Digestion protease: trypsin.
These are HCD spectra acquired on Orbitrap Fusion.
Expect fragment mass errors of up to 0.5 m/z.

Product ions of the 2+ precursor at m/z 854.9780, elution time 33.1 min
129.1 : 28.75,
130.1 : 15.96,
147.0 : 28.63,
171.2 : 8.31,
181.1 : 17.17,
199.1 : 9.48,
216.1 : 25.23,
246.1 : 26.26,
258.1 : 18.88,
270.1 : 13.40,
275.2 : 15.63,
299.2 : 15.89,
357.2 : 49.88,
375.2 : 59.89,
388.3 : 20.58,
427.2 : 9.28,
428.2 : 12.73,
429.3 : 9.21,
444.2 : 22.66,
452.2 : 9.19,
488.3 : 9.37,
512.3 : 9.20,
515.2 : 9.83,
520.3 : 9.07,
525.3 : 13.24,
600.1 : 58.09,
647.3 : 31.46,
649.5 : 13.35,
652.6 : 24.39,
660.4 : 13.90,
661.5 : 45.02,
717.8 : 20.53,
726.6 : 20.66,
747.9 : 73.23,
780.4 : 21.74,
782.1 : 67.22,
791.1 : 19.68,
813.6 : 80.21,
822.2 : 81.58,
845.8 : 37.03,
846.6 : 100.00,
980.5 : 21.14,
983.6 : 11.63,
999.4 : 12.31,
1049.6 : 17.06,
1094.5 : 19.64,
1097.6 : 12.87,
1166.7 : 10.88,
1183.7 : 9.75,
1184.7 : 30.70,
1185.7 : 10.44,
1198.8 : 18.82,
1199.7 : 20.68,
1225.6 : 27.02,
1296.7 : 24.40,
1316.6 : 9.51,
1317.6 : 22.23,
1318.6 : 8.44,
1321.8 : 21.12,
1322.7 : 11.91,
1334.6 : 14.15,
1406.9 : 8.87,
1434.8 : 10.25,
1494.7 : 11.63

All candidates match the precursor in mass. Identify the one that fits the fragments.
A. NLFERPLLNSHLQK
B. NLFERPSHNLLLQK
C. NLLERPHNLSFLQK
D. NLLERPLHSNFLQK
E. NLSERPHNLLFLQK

It is A, NLFERPLLNSHLQK.

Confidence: 0.99
Assigned peaks: 129.1: y1-H2O, 147.0: y1, 258.1: y2-NH3, 275.2: y2, 357.2: b3-H2O, 375.2: b3, 388.3: y3, 525.3: y4, 660.4: b5, 661.5: b11++, 726.6: y6, 782.1: b13++, 845.8: parent-H2O++, 983.6: b8, 1049.6: y9, 1097.6: b9, 1166.7: b10-H2O, 1184.7: b10, 1185.7: b10 iso1, 1321.8: b11, 1322.7: b11 iso1, 1334.6: y11, 1434.8: b12